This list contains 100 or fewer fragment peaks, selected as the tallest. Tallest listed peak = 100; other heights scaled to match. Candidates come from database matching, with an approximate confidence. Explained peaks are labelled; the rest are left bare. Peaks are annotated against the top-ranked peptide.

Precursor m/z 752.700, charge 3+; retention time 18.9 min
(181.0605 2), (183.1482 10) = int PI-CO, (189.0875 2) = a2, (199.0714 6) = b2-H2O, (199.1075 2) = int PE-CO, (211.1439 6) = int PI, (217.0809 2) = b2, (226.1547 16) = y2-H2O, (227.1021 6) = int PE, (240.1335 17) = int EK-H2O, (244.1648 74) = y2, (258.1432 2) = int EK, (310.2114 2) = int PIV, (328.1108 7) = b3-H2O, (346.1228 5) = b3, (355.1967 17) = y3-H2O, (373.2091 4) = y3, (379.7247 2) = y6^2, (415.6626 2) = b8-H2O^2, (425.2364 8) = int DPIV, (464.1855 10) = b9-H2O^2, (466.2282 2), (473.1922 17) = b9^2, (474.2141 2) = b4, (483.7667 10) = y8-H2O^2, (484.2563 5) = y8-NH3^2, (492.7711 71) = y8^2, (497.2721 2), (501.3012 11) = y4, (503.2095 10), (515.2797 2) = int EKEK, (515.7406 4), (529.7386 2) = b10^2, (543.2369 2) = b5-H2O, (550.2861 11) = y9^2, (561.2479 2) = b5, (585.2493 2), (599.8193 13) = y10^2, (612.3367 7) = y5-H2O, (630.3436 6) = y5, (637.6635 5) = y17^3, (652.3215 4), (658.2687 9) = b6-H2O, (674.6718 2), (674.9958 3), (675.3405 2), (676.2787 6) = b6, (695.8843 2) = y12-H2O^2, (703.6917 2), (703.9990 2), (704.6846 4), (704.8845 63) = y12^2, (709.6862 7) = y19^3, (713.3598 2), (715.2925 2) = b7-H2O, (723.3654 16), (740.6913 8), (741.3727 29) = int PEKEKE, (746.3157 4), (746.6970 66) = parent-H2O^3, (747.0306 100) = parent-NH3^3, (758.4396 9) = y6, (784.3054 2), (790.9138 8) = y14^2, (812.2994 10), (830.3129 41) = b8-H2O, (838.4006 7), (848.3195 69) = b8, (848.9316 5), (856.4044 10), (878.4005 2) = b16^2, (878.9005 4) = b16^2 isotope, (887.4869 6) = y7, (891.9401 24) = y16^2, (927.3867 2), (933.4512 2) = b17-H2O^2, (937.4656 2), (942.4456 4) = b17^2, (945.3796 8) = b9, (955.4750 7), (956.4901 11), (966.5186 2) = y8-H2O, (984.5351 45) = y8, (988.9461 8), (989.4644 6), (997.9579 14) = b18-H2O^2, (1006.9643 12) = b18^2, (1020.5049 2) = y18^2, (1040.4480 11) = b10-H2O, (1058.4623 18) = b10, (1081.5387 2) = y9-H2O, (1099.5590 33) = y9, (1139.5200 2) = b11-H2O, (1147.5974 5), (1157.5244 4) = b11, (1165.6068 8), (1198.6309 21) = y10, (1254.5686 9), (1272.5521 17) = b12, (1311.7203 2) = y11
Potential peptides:
#1 ESEKSDGDPIVDPEKEKEPK, very high
Theoretical neutral mass: 2255.0805 Da; Bond coverage: 17 of 19; Source protein: SWI/SNF complex subunit SMARCC2 (SMARCC2, Q8TAQ2)

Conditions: Species of origin: Homo sapiens. Sample conditions: strain: K562; treatment: none (nuclear proteome); extract: nuclear extract, FASP digest; method: label-free, SAX fractionation; fraction: SAX pH 4. Enzymatic digestion was performed using trypsin. Fragment ions were generated by HCD.